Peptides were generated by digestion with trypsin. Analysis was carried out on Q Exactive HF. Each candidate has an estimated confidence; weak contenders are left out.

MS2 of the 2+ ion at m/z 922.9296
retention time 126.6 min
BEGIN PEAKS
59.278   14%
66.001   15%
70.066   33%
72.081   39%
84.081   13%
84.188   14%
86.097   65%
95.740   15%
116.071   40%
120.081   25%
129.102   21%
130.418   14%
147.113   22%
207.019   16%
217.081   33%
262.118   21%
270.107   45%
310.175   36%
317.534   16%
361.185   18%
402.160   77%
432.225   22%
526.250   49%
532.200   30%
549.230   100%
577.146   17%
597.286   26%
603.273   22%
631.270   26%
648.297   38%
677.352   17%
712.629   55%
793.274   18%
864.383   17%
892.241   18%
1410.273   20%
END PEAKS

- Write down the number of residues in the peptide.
  Residues: 17.

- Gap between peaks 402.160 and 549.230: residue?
  Measured gap 147.070 versus residue mass 147.068: a match to phenylalanine (F).

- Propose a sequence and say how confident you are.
  DTANFVATAEDLASEYK
Confidence: 99%
Other contenders: none found

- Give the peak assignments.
  72.081 is Imm-V; 84.081 is Imm-K-NH3; 86.097 is Imm-L/I; 120.081 is Imm-F; 129.102 is y1-H2O; 147.113 is y1; 217.081 is b2; 262.118 is internal NF; 270.107 is b3-H2O; 310.175 is y2; 361.185 is internal NFV; 402.160 is b4; 432.225 is internal ANFV; 526.250 is y4; 532.200 is b5-NH3; 549.230 is b5; 597.286 is y5; 631.270 is b6-NH3; 648.297 is b6

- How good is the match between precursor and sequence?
  With a calculated m/z of 922.9311, the error comes to -1.6 ppm.

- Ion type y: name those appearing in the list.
  y1, y2, y4 and y5.